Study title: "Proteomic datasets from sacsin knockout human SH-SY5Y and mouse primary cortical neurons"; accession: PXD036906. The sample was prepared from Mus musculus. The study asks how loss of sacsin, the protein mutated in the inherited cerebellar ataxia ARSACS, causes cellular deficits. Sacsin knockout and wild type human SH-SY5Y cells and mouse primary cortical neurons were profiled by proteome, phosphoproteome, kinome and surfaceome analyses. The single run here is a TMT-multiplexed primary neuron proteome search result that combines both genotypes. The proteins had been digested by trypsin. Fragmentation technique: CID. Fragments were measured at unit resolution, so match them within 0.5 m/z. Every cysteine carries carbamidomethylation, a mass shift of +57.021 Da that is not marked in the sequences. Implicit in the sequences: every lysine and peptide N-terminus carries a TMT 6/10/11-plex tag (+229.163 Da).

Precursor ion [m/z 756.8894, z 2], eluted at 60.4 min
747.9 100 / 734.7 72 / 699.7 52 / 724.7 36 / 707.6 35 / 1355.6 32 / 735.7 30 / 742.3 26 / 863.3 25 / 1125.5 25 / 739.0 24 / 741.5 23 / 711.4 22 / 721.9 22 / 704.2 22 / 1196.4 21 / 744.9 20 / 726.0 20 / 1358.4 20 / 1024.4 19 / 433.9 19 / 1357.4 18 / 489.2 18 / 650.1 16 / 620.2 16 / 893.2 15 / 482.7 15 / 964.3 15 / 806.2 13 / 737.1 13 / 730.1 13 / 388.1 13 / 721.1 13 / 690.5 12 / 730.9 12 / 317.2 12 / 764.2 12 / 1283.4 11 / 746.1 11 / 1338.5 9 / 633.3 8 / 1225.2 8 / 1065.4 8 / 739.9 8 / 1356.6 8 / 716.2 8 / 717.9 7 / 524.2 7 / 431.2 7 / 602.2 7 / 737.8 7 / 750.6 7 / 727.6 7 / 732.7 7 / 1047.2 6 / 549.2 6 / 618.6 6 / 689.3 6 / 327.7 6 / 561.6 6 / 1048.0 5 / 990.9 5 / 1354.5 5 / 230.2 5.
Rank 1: SATMSGVTTCLR, probability 99%
Molecular formula: C58[13C]4H110N17[15N]O21S2; Precursor mass error: +0.2 ppm; Cleavages seen: 11 of 11; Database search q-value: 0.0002; Observed mass: 1511.764 Da; Order not shown by the fragments: none
Ions assigned: y4 at 549.2 | y5 at 650.1 | y7 at 806.2 | y8 at 893.2 | y9 at 1024.4 | y10 at 1125.5 | y11 at 1196.4 | b1 at 317.2 | b2 at 388.1 | b3 at 489.2 | b4 at 620.2 | b6 at 764.2 | b7 at 863.3 | b8 at 964.3 | b9 at 1065.4 | b10 at 1225.2 | b11 at 1338.5 | y3-NH3 at 431.2 | y5-NH3 at 633.3 | b4-H2O at 602.2 | b5-H2O at 689.3 | b9-H2O at 1047.2 | parent-H2O(2+) at 747.9